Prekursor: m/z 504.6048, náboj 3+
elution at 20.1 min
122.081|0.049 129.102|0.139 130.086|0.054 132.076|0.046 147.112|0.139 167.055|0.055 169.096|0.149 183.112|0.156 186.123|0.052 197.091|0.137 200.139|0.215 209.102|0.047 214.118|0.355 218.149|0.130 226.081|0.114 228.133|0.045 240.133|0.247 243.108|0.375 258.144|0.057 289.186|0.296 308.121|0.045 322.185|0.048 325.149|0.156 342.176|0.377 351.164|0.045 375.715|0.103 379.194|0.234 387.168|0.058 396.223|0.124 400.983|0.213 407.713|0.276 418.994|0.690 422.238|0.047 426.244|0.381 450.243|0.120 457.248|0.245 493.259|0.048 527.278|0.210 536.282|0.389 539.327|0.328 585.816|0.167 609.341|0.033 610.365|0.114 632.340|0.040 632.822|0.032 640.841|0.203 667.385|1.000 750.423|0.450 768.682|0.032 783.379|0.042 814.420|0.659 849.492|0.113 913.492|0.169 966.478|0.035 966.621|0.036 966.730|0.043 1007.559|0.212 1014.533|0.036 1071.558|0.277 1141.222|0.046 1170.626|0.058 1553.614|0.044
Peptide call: VNQVGTVM[Oxidation]GAIHAAK
Match probability: 99%
Mods: oxidation on M8; Calculated monoisotopic mass: 1510.7926 Da; Error: -0.0 ppm; Cleavages seen: 13 of 14; From protein: phosphopyruvate hydratase (SS50377_18523, V6LEX0); Location: 352-366; Protein's organism: Spironucleus salmonicida; Neutral mass: 1510.793 Da; Order not shown by the fragments: V1-N2
Peak labels:
  129.102 y(1)-H2O+
  130.086 y(1)-NH3+
  147.112 y(1)+
  186.123 a(2)+
  197.091 b(2)-NH3+
  200.139 y(2)-H2O+
  209.102 internal-HA
  214.118 b(2)+
  218.149 y(2)+
  228.133 internal-QV
  240.133 internal-VGT-H2O
  243.108 internal-NQ
  258.144 internal-VGT
  289.186 y(3)+
  322.185 internal-AIH
  325.149 b(3)-NH3+
  342.176 b(3)+
  375.715 y(8)-CH4SO++
  407.713 y(8)++
  426.244 y(4)+
  457.248 y(9)++
  527.278 y(11)-H2O++
  536.282 y(11)++
  539.327 y(5)+
  585.816 y(12)++
  610.365 y(6)+
  640.841 y(13)-H2O++
  667.385 y(7)+
  750.423 y(8)-CH4SO+
  814.420 y(8)+
  849.492 y(9)-CH4SO+
  913.492 y(9)+
  1007.559 y(11)-CH4SO+
  1014.533 y(10)+
  1071.558 y(11)+
  1170.626 y(12)+

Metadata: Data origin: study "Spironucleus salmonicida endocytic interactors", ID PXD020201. Sample: Spironucleus salmonicida. Native anti-HA co-immunoprecipitation from wild-type and HA-CHC transgenic S. salmonicida trophozoites without cross-linking; SDS-PAGE, Instant blue staining, in-gel trypsin digestion; label-free LC-MS/MS on Orbitrap Fusion Lumos; Scaffold spectral-count filtering. Experimental condition: extract: native anti-HA co-immunoprecipitation eluate. Peptides were produced with trypsin as the protease. The instrument was Orbitrap Fusion Lumos.